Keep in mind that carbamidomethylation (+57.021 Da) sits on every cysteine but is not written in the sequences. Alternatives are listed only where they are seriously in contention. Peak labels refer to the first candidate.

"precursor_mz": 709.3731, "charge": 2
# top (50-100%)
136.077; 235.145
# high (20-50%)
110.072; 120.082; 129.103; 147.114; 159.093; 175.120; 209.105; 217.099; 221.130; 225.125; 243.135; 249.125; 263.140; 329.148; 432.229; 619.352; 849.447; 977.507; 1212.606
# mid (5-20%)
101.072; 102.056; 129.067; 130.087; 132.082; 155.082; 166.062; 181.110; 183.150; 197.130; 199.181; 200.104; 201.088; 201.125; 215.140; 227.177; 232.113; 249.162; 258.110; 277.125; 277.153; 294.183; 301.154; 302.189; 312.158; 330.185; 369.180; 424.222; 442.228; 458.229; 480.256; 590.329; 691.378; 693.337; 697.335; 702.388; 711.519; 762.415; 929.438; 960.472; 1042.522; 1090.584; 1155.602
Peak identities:
y1 +K: 147.114
y3 +NY: 424.222
y7: 929.438
y8 +L: 1042.522
y9 +L: 1155.602
b2 +VY: 263.140
y1-H2O: 129.103
y1-NH3: 130.087
b8-NH3: 977.507
a2: 235.145
immonium Y: 136.077
Best candidate: VYLLDNYLNYK (99%)
Theoretical neutral mass: 1416.7289 Da; Mass error: +1.9 ppm; Backbone bonds with an ion: 5 of 10; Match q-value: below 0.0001; Protein match: Sulfurtransferase (CAALFM_C209960WA, A0A1D8PIJ8); Order not fixed by the main ion series: V1-Y2, D5-L8, N9-Y10
Apparently also in the isolation window: AGAELQSATSAAVSR (2+), giving b2 129.067, y1 175.120, b3 200.104, b4 329.148, b5 442.228, y6 590.329, y7 691.378, y8 762.415, y9 849.447, y11 1090.584

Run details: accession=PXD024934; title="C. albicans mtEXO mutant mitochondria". Sample source (organism): Candida albicans. Enzyme: trypsin. Spectra from LTQ Orbitrap Elite, fragmentation method HCD.